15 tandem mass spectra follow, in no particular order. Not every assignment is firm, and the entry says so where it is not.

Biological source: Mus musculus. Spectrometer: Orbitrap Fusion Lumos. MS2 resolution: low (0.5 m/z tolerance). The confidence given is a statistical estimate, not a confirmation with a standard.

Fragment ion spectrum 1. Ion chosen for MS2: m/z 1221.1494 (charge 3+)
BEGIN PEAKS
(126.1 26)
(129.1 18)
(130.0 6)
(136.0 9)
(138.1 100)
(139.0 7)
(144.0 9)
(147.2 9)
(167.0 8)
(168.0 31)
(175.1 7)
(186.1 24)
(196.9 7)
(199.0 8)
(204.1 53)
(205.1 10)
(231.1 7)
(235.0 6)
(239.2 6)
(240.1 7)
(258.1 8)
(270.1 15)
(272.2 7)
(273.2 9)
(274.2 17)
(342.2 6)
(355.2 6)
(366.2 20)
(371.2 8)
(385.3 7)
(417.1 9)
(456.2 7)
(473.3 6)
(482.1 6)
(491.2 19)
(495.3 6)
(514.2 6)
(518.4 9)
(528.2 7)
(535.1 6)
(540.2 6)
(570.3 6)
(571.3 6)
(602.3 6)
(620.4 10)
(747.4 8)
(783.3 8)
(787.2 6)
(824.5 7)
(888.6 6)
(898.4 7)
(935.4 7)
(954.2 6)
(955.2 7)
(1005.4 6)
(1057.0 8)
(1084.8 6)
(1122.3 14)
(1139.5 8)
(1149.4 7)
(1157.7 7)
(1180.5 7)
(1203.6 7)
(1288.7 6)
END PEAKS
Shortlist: no reliable match
Measured neutral mass: 3660.426 Da

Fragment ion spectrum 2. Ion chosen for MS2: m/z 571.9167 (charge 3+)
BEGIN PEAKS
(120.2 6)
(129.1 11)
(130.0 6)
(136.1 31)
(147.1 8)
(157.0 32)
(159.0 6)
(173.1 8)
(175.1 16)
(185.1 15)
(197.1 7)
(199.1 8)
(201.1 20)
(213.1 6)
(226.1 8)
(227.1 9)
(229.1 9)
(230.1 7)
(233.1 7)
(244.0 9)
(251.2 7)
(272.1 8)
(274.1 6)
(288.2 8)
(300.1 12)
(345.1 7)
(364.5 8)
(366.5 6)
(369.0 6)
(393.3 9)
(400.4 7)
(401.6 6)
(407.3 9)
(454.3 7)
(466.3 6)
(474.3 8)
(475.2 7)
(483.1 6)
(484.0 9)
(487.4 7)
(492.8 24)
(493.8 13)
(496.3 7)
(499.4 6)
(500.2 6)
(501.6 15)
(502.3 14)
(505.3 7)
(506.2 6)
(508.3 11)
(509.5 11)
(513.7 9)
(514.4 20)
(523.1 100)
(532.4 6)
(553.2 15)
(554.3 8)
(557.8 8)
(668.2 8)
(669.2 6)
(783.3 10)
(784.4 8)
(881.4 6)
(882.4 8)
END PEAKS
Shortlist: none found
Measured neutral mass: 1712.728 Da

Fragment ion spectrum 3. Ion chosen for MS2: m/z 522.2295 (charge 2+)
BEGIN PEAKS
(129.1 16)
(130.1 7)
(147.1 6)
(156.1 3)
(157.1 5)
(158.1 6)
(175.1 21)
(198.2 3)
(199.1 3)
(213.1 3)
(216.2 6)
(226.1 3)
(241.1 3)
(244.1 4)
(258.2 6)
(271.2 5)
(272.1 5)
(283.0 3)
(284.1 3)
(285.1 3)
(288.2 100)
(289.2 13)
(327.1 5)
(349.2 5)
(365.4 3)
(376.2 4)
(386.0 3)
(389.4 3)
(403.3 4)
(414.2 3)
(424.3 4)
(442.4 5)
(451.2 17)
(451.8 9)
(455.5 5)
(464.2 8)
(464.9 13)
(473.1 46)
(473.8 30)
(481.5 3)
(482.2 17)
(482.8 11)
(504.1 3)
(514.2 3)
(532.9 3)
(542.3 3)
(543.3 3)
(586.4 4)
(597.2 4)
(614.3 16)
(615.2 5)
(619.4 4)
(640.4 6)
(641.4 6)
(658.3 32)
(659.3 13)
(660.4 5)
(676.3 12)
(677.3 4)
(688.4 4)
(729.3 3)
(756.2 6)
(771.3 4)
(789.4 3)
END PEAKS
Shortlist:
1) RTS[+79.9663]SEDLR	0.90
2) RTSS[+79.9663]EDLR	0.05
The doubt is over which residue is modified.
Mods: phosphorylation on S3; Calculated mass: 1042.4445 Da; Error: -0.0 ppm; Organism: Mus musculus; Measured neutral mass: 1042.444 Da
Ions assigned for the leading candidate:
ion	m/z
y2	288.2
parent-98^2+	473.1
b6-98	658.3
y1	175.1
a1	129.1
b6-98 M+1	659.3
b5	641.4
b6	756.2
b2	258.2
y2-17	271.2
b3-98	327.1
b7-98	771.3
y5	619.4
y6-98	688.4
y3	403.3
y7-98	789.4
b5-98	543.3
b4-98	414.2
b2-17	241.1

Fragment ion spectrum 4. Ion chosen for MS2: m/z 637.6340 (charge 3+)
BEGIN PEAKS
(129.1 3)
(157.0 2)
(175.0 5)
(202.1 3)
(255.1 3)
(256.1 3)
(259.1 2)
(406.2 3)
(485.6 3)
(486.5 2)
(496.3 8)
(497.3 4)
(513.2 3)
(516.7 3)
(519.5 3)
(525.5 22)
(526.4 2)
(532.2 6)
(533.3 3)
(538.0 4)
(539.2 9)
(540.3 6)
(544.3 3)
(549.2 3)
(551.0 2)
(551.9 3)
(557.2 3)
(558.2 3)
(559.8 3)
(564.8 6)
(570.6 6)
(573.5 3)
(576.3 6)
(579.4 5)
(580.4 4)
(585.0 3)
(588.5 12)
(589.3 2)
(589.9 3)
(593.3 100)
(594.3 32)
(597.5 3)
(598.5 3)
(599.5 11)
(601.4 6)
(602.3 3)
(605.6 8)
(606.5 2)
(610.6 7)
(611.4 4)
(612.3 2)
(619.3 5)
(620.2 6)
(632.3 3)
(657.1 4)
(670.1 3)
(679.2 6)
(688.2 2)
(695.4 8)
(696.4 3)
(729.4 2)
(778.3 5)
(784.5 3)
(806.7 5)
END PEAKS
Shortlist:
1) SNGPTHTS[+79.9663]PTRPTPQPR	0.70
2) SNGPT[+79.9663]HTSPTRPTPQPR	0.10
3) SNGPTHT[+79.9663]SPTRPTPQPR	0.10
The doubt is over which residue is modified.
Organism: Mus musculus; Measured neutral mass: 1909.880 Da
Ions assigned for the leading candidate:
ion	m/z
y9^2+	525.5
y1	175.0
b2	202.1
b3	259.1

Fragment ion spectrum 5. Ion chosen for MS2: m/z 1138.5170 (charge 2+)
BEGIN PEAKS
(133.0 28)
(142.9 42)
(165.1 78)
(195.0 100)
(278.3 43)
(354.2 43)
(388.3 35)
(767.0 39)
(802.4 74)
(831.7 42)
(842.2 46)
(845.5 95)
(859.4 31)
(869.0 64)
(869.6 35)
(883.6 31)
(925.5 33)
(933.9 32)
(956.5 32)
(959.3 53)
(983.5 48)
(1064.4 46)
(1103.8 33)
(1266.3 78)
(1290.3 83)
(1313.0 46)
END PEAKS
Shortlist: not identified
Measured neutral mass: 2275.019 Da

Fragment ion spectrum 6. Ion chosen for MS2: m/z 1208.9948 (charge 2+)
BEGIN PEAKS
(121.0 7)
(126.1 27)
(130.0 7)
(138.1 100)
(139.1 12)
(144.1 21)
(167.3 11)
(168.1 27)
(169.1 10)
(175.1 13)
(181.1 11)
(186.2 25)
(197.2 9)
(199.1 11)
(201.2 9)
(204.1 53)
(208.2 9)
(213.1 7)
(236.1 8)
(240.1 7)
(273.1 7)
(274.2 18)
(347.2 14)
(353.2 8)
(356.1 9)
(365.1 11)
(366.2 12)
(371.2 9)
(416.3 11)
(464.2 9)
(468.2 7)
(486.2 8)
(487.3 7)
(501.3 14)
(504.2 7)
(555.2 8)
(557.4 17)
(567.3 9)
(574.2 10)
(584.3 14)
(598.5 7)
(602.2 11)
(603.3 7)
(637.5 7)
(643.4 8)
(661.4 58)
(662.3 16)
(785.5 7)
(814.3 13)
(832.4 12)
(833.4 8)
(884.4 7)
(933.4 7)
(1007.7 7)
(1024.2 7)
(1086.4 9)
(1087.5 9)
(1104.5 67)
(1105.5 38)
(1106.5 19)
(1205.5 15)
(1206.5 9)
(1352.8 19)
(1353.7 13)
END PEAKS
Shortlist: unknown
Measured neutral mass: 2415.975 Da

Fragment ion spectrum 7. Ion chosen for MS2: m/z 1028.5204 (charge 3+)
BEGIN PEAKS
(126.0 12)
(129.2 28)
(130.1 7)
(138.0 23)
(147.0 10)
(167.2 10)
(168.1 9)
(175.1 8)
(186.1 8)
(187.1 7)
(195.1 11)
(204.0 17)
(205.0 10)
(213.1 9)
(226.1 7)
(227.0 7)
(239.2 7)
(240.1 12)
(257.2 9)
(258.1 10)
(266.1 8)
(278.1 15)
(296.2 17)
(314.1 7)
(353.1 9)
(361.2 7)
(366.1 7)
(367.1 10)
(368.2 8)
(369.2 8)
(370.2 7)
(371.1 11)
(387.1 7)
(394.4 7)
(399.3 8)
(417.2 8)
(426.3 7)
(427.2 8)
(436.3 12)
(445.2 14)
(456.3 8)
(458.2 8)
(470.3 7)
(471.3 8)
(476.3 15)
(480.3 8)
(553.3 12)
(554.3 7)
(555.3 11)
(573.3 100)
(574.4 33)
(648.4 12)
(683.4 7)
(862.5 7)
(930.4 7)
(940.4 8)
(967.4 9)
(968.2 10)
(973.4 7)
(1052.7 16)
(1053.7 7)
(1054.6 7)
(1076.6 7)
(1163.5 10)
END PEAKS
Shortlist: unknown
Measured neutral mass: 3082.539 Da

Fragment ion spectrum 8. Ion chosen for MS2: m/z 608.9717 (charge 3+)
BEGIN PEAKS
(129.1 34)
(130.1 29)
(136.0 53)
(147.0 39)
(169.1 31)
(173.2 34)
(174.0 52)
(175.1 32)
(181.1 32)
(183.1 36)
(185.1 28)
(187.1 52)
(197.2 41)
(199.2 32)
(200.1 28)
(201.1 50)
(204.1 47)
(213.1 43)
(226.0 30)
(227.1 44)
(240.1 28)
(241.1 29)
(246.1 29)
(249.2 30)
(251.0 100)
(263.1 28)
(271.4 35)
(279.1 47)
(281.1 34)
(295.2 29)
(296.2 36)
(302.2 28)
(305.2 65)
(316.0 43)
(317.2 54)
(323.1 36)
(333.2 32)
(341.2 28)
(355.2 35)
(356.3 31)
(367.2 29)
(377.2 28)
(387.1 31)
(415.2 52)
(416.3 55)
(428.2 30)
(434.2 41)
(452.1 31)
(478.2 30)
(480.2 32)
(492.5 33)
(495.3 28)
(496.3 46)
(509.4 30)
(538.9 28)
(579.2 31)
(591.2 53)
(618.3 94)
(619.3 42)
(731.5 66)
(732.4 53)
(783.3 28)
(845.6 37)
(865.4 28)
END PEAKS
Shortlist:
1) LSSAS[+79.9663]PQETIISDVLGK	0.65
2) LSS[+79.9663]ASPQETIISDVLGK	0.15
3) LS[+79.9663]SASPQETIISDVLGK	0.10
4) LSSASPQET[+79.9663]IISDVLGK	0.10
The doubt is over which residue is modified.
Organism: Mus musculus; Measured neutral mass: 1823.893 Da
Ions assigned for the leading candidate:
ion	m/z
y6	618.3
y7	731.5
y4	416.3
y3	317.2
b2	201.1
y2	204.1
y6 M+1	619.3
y1	147.0
a2	173.2
y1-18	129.1
b5-98	428.2
b4-18	341.2
b10-18^2+	538.9

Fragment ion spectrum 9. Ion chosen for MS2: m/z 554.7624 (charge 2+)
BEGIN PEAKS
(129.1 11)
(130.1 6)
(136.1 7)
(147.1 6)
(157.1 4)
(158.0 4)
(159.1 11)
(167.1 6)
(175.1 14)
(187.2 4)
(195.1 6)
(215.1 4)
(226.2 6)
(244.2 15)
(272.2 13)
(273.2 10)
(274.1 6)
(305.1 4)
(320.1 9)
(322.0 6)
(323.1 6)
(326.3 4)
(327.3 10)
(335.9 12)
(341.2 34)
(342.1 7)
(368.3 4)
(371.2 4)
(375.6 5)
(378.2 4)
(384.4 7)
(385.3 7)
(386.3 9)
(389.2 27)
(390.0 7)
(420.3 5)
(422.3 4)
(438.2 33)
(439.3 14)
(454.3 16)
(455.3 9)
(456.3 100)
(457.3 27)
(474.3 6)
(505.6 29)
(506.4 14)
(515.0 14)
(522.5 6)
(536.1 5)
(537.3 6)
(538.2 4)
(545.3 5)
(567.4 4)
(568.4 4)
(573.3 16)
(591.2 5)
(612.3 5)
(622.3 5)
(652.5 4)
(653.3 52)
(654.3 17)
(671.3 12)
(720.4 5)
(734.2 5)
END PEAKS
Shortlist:
1) RYS[+79.9663]PSPPPK	0.90
Mods: phosphorylation on S3; Calculated mass: 1107.5114 Da; Error: -1.0 ppm; Measured neutral mass: 1107.510 Da
Ions assigned:
ion	m/z
b5-18	653.3
y3	341.2
y4	438.2
b3-98	389.2
b5-18 M+1	654.3
b5-98	573.3
y2	244.2
y4 M+1	439.3
b5	671.3
b6-98^2+	335.9
a1 or y1-18	129.1
b2	320.1
y7-18^2+	386.3
immonium Y	136.1
b3-98 M+1	390.0
y1	147.1
y2-18	226.2
y6	622.3
y4-18	420.3

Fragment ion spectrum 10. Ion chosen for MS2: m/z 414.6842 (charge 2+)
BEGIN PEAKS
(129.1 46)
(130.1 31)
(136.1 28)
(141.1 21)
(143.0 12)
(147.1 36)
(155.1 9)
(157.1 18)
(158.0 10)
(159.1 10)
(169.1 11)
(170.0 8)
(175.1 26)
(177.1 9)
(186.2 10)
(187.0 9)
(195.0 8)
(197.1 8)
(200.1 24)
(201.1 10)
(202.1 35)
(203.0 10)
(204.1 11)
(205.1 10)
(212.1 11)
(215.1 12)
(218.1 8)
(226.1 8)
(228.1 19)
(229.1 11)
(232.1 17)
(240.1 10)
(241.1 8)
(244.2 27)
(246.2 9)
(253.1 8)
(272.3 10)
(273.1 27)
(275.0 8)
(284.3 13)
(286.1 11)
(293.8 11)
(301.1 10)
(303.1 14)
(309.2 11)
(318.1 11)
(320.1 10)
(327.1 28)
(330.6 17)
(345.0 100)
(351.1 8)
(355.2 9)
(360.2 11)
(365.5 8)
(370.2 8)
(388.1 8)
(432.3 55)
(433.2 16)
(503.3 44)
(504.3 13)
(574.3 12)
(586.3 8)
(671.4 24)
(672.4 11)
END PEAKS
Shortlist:
1) S[+79.9663]SAASLGR	0.60
2) SS[+79.9663]AASLGR	0.40
The doubt is over which residue is modified.
Organism: Mus musculus; Measured neutral mass: 827.354 Da
Ions assigned for the leading candidate:
ion	m/z
y4	432.3
y5	503.3
y1	175.1
b3-98	228.1
b2-98	157.1
y2	232.1
y4 M+1	433.2
y5 M+1	504.3
y2-17	215.1
y6	574.3

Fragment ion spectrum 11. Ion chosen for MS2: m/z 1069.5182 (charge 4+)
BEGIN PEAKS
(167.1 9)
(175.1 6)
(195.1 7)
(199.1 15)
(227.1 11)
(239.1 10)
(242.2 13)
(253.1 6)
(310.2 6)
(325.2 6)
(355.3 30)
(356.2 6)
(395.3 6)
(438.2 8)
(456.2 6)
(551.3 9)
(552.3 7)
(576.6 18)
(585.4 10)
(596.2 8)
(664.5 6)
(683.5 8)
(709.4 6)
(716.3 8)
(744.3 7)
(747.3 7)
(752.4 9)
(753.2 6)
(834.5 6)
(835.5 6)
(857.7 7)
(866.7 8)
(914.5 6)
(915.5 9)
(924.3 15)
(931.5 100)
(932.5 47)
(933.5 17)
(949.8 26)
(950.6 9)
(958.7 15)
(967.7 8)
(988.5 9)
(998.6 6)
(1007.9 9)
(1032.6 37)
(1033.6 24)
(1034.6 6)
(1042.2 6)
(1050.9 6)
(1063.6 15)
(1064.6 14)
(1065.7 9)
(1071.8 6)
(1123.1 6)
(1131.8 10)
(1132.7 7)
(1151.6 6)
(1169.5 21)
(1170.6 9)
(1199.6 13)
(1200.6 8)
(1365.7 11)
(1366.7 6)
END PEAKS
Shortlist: unassigned
Measured neutral mass: 4274.044 Da

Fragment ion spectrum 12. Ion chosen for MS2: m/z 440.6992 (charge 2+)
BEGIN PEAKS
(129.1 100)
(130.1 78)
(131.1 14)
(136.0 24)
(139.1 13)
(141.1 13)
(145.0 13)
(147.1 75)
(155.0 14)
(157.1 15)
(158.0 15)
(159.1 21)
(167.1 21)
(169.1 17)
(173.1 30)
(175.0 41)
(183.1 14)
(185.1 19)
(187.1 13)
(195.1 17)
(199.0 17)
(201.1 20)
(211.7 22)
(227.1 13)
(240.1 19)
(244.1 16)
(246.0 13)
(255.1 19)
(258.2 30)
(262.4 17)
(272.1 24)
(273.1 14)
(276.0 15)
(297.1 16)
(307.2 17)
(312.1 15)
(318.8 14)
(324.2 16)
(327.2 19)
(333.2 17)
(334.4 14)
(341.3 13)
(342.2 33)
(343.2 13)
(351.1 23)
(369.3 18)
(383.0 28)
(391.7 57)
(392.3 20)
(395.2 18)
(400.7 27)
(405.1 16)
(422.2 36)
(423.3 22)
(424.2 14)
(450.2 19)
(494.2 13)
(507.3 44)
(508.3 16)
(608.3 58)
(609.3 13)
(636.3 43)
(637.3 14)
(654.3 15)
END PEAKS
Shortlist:
1) AEAVAS[+79.9663]PR	0.75
2) KS[+79.9663]SPEPR	0.05
Another sequence also explains some of the peaks.
Measured neutral mass: 879.384 Da
Ions assigned for the leading candidate:
ion	m/z
b7-98	608.3
parent-98^2+	391.7
y1	175.0
a2	173.1
b3 or y2	272.1
b2	201.1
a3	244.1

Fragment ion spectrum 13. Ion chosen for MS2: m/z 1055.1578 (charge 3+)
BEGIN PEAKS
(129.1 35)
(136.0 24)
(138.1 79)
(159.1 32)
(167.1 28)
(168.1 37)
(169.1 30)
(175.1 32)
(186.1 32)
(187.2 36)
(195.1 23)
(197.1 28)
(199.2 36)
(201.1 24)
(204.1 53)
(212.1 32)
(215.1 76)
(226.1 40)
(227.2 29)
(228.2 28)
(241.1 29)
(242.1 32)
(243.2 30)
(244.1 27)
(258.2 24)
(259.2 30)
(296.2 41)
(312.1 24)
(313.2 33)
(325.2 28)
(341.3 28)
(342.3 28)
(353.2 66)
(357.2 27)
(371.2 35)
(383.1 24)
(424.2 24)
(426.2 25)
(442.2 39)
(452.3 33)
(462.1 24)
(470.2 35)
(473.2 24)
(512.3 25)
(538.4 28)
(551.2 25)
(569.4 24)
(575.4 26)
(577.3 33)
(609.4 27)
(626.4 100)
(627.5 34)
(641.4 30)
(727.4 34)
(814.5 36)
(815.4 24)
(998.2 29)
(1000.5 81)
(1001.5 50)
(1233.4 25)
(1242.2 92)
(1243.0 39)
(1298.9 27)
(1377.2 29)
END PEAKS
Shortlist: unassigned
Measured neutral mass: 3162.452 Da

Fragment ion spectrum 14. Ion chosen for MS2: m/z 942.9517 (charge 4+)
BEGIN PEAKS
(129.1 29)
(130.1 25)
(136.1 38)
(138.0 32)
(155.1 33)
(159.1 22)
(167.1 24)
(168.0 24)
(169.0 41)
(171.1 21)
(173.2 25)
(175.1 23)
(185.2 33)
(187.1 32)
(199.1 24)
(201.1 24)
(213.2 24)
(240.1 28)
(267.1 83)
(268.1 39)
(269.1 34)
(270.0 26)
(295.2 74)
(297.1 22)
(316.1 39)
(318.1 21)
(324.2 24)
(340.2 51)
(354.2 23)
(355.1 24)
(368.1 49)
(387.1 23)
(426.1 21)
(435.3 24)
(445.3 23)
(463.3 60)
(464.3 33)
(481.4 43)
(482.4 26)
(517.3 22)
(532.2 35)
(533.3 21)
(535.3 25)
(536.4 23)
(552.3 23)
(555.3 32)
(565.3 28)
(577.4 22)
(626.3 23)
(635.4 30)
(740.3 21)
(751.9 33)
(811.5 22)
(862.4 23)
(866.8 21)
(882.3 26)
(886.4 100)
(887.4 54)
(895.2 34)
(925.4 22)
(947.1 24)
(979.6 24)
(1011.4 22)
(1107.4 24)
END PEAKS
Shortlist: not identified
Measured neutral mass: 3767.778 Da

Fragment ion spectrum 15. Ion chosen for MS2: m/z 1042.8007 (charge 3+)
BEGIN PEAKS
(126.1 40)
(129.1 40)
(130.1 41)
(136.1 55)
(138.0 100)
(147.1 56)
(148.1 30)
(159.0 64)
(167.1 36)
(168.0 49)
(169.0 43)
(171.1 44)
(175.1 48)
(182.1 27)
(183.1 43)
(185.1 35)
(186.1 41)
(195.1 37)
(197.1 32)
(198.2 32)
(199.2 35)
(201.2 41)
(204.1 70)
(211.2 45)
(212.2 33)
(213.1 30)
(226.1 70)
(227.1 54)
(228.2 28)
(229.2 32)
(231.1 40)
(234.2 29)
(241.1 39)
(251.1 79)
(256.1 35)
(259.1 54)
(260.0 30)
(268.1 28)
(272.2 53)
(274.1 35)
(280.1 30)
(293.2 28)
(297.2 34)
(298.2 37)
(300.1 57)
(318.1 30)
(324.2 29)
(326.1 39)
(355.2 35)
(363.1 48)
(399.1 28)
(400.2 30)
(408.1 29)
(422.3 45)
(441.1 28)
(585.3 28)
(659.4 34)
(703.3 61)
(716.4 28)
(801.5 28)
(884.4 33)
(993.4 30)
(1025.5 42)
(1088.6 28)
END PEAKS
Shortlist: unassigned
Measured neutral mass: 3125.380 Da